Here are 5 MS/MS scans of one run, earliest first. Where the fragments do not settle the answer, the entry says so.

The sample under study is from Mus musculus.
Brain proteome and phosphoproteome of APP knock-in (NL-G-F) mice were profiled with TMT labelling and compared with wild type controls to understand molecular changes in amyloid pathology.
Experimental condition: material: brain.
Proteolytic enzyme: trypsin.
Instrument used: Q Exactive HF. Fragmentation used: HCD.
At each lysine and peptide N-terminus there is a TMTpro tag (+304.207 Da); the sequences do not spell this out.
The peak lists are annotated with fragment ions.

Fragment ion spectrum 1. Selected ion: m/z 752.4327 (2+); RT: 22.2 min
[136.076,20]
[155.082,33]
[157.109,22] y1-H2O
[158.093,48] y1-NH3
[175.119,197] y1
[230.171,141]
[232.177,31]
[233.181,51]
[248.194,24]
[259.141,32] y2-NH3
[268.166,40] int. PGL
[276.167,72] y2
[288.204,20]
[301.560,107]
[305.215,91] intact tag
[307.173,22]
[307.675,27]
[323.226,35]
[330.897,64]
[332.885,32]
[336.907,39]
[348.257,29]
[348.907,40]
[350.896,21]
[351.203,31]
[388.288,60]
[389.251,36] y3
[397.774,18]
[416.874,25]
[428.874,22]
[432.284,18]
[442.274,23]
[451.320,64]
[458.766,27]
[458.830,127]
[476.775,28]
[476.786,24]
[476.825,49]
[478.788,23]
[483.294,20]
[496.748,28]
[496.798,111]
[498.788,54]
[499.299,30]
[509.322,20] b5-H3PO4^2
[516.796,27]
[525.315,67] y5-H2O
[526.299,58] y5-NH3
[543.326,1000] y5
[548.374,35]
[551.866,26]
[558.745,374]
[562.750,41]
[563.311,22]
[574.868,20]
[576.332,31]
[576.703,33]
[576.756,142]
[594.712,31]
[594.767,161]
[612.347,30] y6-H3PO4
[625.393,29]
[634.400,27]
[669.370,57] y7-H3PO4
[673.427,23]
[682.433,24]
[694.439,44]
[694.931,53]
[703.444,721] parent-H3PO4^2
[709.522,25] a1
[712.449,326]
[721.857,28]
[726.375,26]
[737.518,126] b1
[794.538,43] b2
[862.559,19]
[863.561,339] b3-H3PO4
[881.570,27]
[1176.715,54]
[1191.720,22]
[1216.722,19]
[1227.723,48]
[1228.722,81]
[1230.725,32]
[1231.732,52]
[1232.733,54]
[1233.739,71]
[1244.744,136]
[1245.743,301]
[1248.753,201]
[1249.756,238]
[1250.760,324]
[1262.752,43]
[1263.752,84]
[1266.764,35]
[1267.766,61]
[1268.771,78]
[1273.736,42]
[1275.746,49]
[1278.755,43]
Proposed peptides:
1) KGS[Phospho]PGLTR: 90%

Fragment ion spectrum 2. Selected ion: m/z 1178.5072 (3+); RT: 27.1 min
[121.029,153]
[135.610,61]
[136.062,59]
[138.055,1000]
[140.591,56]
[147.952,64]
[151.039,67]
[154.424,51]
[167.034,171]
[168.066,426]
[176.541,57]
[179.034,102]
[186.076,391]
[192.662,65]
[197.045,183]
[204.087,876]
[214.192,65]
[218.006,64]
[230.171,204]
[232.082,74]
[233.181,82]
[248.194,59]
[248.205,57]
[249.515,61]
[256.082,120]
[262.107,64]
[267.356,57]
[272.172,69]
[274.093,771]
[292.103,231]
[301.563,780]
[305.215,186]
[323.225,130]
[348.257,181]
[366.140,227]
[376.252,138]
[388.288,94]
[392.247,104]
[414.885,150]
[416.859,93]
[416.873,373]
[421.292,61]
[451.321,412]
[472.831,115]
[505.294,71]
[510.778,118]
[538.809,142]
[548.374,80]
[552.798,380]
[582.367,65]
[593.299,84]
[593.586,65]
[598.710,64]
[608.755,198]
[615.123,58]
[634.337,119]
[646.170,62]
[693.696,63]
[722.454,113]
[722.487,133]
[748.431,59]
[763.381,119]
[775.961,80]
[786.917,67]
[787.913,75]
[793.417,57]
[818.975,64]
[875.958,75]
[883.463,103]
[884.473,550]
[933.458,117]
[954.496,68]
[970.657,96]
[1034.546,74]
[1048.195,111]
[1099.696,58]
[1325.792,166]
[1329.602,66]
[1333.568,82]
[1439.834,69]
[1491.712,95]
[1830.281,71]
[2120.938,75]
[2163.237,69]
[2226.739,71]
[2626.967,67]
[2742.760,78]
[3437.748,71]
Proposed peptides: unidentified

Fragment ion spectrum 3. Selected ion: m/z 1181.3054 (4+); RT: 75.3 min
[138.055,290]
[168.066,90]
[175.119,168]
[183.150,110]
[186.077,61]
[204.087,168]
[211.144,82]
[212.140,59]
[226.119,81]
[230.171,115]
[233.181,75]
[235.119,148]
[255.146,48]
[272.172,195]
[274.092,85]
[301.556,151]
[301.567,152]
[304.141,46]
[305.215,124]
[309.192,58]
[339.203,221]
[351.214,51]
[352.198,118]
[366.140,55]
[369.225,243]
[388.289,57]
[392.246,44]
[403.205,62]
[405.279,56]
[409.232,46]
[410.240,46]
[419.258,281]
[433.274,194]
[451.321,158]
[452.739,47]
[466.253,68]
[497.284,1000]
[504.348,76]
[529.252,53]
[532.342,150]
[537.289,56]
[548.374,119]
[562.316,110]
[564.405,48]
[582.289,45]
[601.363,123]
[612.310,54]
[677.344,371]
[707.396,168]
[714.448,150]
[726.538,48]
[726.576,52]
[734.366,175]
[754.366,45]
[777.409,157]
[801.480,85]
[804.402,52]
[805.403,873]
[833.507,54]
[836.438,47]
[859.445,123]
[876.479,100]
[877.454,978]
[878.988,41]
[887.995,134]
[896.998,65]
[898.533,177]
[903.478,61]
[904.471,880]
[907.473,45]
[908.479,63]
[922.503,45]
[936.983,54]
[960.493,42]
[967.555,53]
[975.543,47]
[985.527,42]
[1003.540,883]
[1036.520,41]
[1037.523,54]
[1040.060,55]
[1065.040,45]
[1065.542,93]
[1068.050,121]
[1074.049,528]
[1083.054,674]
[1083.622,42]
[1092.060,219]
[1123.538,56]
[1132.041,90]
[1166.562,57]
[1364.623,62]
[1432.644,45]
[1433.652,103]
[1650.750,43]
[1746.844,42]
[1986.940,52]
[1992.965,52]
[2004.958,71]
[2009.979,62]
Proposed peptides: no confident match

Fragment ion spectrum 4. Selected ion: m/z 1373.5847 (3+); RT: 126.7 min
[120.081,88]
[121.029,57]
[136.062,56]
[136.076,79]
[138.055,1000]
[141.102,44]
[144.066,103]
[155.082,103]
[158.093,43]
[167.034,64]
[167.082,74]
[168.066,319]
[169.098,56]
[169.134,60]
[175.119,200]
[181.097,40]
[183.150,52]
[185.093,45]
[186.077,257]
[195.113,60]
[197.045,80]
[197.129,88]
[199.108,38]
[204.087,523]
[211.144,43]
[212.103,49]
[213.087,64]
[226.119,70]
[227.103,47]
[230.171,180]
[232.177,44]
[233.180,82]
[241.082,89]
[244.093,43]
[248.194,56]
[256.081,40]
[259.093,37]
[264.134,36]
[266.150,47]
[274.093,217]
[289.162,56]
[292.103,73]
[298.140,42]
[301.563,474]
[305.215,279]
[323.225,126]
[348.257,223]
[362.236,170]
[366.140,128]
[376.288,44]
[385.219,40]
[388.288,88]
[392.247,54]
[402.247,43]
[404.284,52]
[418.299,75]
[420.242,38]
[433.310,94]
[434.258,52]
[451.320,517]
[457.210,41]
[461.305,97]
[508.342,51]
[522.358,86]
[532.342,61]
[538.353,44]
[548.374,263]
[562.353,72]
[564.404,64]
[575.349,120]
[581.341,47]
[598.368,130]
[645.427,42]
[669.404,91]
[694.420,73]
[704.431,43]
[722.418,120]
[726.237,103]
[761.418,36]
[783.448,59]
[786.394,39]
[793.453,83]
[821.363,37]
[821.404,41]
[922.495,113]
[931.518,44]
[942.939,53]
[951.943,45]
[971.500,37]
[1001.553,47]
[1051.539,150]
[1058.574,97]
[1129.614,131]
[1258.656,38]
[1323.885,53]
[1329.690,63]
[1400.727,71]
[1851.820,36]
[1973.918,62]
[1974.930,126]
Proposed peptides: unassigned

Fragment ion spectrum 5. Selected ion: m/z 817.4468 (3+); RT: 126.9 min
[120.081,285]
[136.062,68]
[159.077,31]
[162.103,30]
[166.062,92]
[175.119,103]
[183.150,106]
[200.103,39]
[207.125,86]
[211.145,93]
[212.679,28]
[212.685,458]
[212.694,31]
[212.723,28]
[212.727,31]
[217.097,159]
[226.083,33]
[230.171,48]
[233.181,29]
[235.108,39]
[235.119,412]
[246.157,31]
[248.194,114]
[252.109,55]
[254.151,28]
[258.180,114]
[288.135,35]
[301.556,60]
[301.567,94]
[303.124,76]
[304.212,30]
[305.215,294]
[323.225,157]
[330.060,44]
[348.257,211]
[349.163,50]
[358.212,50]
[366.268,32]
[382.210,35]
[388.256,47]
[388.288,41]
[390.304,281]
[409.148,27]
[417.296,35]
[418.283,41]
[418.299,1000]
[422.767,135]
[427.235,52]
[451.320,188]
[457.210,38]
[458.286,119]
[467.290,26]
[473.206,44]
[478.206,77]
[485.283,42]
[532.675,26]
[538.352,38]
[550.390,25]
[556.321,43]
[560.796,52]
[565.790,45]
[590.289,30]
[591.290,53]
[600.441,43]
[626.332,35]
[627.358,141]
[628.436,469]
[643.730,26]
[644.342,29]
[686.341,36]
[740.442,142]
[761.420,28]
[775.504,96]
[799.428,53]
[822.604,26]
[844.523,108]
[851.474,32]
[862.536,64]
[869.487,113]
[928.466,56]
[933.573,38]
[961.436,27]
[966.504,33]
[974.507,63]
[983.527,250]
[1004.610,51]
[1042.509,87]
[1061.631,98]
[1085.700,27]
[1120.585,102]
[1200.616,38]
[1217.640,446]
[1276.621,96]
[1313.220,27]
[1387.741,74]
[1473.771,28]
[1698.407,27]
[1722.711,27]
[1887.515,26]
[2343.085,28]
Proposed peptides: unknown